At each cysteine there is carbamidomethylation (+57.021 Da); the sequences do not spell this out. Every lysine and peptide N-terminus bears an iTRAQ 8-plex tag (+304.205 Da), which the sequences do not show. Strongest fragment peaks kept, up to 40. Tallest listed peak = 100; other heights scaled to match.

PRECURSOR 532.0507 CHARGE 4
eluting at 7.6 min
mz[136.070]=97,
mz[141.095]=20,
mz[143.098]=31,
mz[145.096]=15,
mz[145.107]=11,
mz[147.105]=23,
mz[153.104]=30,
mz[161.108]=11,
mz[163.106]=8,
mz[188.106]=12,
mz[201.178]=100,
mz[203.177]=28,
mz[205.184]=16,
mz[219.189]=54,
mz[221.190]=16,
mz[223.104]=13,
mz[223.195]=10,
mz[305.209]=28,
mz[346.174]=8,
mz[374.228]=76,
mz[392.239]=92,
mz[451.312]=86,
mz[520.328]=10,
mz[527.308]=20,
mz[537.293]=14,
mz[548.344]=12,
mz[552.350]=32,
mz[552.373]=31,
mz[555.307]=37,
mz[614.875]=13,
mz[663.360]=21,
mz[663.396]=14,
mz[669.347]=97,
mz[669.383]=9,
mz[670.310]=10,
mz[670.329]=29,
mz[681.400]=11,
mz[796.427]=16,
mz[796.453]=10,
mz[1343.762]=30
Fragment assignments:
* 451.312 = y1 +K
* 552.373 = y2 +T
* 681.400 = y3 +E
* 796.427 = y4 +D
* 614.875 = y5++ +K
* 1343.762 = y6 +N[Deamidated]
* 392.239 = b1 +S
* 555.307 = b2 +Y
* 669.347 = b3 +N
* 663.396 = y3-H2O
* 537.293 = b2-H2O
* 527.308 = a2
* 663.360 = int N[Deamidated]KD
* 305.209 = whole tag
Candidate sequences: {"SYNLN[Deamidated]KDETK": 0.75, "SYNLNKDETK as its M+1 isotope": 0.20}

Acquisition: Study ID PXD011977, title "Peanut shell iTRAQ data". Source organism: Arachis hypogaea. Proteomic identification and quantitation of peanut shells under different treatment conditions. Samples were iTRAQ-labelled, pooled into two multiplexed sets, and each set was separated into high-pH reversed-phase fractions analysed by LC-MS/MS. Sample conditions: run type: fraction series; material: shell; extract: high-pH reversed-phase peptide fraction; itraq channels: mixed treatment conditions. Proteolysis was carried out with trypsin. The experiment used TripleTOF 5600 as its mass spectrometer.